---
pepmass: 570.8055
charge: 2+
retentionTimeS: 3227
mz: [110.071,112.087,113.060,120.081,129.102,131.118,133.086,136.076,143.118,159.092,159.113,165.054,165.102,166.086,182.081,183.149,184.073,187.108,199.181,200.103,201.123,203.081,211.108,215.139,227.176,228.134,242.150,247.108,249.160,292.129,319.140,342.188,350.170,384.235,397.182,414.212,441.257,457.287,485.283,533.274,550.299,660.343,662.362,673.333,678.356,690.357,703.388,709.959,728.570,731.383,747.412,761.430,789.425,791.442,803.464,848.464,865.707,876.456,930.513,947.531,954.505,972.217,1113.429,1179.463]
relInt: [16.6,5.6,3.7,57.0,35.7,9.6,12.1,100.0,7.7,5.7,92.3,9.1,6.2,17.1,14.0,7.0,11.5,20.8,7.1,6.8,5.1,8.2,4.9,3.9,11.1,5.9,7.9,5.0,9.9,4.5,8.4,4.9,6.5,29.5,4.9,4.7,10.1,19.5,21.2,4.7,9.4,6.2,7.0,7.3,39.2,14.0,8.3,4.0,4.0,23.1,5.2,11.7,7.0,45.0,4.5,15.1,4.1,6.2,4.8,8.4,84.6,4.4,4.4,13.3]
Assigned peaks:
- 166.086: y1 +F
- 550.299: y4 +REV
- 678.356: y5 +Q
- 791.442: y6 +L
- 954.505: y7 +Y
- 187.108: b2 +SV
- 350.170: b3 +Y
- 747.412: b6 +LQR
- 876.456: b7 +E
- 533.274: y4-NH3
- 660.343: y5-H2O
- 159.113: a2
- 848.464: a7
- 242.150: LQ internal
- 414.212: QRE internal
- 112.087: immonium R-NH3
- 120.081: immonium F
- 136.076: immonium Y
Peptide candidates:
- SVYLQREVF | almost certain
Modified residues: none | Theoretical neutral mass: 1139.5975 Da | Bonds covered: 7 of 8 | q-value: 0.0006 | Species: Homo sapiens | Precursor neutral mass: 1139.596 Da

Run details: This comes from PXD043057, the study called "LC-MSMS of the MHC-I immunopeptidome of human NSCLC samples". Sample species: Homo sapiens. No protease digestion was performed before the peptides were measured. Mass spectrometer used: orbitrap.